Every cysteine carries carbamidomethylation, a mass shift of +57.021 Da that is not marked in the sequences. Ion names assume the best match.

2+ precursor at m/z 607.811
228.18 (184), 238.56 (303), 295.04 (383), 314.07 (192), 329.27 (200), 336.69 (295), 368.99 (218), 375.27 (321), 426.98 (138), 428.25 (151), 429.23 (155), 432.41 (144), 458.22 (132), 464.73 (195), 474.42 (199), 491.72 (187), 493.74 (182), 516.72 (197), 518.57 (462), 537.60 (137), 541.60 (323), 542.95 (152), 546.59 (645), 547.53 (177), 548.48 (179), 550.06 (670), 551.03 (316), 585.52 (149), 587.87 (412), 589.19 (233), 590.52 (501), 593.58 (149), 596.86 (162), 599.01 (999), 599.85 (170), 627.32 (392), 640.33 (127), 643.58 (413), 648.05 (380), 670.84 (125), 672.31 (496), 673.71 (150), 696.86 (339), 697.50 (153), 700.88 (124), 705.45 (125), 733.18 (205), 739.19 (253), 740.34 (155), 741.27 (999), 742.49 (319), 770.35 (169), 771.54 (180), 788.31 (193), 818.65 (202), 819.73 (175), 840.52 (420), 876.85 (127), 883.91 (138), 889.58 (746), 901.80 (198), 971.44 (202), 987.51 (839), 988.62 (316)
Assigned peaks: 314.07 is y2 +S(ph)K, 627.32 is y5 +TVL, 741.27 is y6 +N, 840.52 is y7 +V, 987.51 is y8 +F, 228.18 is b2 +LN, 375.27 is b3 +F, 474.42 is b4 +V, 788.31 is b7 +NTV, 329.27 is y3-H3PO4, 428.25 is y4-H3PO4, 889.58 is y8-H3PO4, 770.35 is b7-H2O, 599.01 is precursor-H2O++, 988.62 is y8 isotope
Sequence: LNFVNTVLS(ph)K
Estimated probability: 99%
Molecular formula: C52H88N13O18P | Matched intensity: 35% | Cleavages seen: 6 of 9 | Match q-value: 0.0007 | Measured neutral mass: 1213.607 Da | Order taken from the database: L1-N2, T6-V7, S9-K10

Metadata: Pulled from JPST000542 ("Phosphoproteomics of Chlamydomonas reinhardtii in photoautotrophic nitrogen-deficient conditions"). Conditions of this sample: organism: Chlamydomonas reinhardtii; material: cells; genotype: wild type; medium: photoautotrophic, nitrogen-deficient, air with 5% CO2. The digestion used trypsin. MS used: LTQ Orbitrap. Low-resolution MS/MS; allow 0.5 m/z on fragment masses.